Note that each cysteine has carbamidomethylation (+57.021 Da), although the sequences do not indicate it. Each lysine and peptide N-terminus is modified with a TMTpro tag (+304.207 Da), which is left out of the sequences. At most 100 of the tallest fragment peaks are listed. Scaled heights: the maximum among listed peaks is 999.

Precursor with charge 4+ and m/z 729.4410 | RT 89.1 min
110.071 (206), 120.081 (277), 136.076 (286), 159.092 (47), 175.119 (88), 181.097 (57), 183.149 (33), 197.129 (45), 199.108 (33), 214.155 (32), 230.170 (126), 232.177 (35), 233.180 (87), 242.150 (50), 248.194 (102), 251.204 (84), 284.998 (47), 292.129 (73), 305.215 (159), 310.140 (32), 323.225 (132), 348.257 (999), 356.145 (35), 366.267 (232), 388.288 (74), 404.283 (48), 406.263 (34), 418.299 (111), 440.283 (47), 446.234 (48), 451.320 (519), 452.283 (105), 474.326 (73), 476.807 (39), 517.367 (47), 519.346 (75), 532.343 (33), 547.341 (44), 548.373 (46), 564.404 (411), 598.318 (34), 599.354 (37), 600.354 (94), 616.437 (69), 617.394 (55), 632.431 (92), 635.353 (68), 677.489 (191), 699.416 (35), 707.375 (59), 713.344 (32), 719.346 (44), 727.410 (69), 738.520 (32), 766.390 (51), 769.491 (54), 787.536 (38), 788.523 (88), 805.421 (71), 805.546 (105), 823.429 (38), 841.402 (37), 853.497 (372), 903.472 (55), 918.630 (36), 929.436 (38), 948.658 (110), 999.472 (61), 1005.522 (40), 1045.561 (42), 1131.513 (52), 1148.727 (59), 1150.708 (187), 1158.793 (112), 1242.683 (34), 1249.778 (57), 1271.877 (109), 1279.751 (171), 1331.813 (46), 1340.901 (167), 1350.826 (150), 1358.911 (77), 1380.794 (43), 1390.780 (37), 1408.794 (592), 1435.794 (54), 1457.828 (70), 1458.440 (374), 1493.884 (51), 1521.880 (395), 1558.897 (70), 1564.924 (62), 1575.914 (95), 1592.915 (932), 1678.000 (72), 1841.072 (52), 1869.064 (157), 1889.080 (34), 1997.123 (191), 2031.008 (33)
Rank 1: LENGKEELALYQIQLLK 99%
Modified residues: only the fixed ones | Formula: C115[13C]21H227N25[15N]6O37 | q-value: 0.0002 | Protein match: Bifunctional coenzyme A synthase (Coasy, Q5XIA5) | Taxon: Rattus norvegicus | Precursor neutral mass: 2913.735 Da
Peak assignments: [(136.08, "imm Y"), (214.16, "int QI-28"), (242.15, "int QI"), (292.13, "int YQ"), (305.22, "intact tag"), (418.30, "b1"), (451.32, "y1"), (519.35, "a2"), (547.34, "b2"), (564.40, "y2"), (677.49, "y3"), (787.54, "y4-18"), (788.52, "y4-17"), (805.55, "y4"), (853.50, "b10^2+"), (918.63, "y5"), (1150.71, "b5"), (1279.75, "b6"), (1380.79, "a7"), (1390.78, "b7-18"), (1408.79, "b7"), (1493.88, "a8"), (1521.88, "b8"), (1564.92, "a9"), (1592.92, "b9"), (1841.07, "a11"), (1869.06, "b11"), (1997.12, "b12")]

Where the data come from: This sample is of Rattus norvegicus origin. Peptides were produced with trypsin as the protease. The mass spectrometer used for acquisition was Q Exactive HF.